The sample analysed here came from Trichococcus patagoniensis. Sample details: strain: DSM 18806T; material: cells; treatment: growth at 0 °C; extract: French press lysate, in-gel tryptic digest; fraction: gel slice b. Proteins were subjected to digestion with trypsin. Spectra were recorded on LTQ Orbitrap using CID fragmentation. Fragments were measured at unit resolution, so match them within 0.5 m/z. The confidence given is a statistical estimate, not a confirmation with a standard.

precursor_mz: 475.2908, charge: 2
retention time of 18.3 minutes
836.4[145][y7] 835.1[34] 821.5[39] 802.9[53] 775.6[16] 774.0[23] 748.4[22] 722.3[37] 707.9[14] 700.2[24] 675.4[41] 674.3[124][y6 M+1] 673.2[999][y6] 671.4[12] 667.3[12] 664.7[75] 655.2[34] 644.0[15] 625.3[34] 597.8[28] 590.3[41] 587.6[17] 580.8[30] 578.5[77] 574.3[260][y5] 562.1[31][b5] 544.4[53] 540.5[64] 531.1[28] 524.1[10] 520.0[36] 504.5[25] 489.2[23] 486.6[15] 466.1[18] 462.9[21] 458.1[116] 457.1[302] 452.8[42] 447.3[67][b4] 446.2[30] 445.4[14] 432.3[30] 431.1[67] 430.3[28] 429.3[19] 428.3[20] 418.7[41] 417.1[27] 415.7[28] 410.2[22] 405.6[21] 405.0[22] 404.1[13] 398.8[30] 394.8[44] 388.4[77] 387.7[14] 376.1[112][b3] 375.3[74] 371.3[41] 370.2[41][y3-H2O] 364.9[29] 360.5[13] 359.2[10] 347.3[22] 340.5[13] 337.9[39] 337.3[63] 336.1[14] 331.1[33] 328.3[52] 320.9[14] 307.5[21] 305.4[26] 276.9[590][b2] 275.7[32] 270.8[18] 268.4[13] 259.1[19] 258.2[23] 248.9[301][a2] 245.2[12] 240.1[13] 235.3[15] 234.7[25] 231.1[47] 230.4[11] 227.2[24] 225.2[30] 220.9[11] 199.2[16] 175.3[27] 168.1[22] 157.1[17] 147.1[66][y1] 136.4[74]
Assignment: LYVADLKK - almost certain, 99%
Calculated monoisotopic mass: 948.5644 Da
Precursor mass error: +2.8 ppm
Matched intensity: 49%
Bond coverage: 6 of 7
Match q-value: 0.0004
Protein's organism: Trichococcus patagoniensis
Measured neutral mass: 948.567 Da
Residues the ladder does not order: L6-K7